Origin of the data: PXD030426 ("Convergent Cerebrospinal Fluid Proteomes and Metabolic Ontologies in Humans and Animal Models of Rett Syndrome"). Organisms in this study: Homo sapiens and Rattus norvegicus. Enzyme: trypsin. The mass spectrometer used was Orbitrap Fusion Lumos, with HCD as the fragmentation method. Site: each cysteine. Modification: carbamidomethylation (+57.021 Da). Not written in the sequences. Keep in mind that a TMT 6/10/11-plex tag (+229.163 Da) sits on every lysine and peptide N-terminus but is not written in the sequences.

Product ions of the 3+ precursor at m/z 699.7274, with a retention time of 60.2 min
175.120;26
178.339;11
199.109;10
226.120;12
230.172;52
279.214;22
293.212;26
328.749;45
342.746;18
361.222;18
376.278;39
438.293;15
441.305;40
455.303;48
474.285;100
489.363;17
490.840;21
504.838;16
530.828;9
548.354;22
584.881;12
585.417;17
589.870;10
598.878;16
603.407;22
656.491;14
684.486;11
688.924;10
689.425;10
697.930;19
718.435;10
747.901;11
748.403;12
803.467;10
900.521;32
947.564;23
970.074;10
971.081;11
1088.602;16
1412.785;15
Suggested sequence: KSASDLTW[Dioxidation]DNLK, 0.90
Bonds covered: 6 of 11 | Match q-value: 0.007 | Protein: Serotransferrin (TF, P02787) | Residues: 453-464 | Order taken from the database: K1-D5, T7-W8
Ion assignments: 376.278 = y1, 489.363 = y2, 603.407 = y3, 718.435 = y4, 947.564 = b5, 474.285 = b5^2, 530.828 = b6^2, 747.901 = b9^2, 230.172 = intact tag, 748.403 = b9^2+i